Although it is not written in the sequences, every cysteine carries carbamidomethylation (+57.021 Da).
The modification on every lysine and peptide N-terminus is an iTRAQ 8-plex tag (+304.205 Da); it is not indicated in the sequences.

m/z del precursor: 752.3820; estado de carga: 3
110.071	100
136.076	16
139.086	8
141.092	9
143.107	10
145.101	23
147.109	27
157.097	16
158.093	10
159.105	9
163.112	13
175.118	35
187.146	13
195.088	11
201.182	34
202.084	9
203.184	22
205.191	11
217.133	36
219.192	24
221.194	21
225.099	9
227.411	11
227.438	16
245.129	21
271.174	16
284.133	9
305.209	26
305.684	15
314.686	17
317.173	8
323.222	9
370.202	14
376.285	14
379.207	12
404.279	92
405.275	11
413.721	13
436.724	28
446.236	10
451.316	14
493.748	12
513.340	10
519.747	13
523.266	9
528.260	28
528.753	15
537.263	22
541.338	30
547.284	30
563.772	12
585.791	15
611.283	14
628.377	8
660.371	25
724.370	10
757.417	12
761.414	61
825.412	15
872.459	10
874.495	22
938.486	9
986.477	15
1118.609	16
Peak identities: y1 +R = 175.118, y5 = 611.283, y6 +I = 724.370, y7 +T = 825.412, y8 +L = 938.486, b1 +V = 404.279, b2 +H = 541.338, b2^2 = 271.174, b3 +S = 628.377, b3^2 = 314.686, b4 +E = 757.417, b4^2 = 379.207, b5 +N(+0.98) = 872.459, b5^2 = 436.724, b6 +N = 986.477, b6^2 = 493.748, b7^2 +S = 537.263, b8^2 +P = 585.791, y1-NH3 = 158.093, y4-CH4SO = 446.236, y5-CH4SO = 547.284, y6-CH4SO = 660.371, y7-CH4SO = 761.414, y8-CH4SO = 874.495, b3-H2O^2 = 305.684, b4-H2O^2 = 370.202, b7-H2O^2 = 528.260, b7-NH3^2 = 528.753, a1 = 376.285, a2 = 513.340, int NS = 202.084, int PF-CO = 217.133, int HS = 225.099, int PF = 245.129, H immonium = 110.071
Best match: VHSEN(+0.98)NSPFLTITSM(+15.99)TR (prob. 75%); else VHSENN(+0.98)SPFLTITSM(+15.99)TR (prob. 25%)
Same sequence; the site is what is uncertain.
Neutral mass: 2254.124 Da

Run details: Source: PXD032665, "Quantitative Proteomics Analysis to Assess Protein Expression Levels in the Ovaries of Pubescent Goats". Organism of origin: Capra hircus. The sample: strain: Anhui white goat; material: ovary; itraq mix: prepubertal and pubertal ovaries. Protease used: trypsin. The peptides were measured on Q Exactive HF.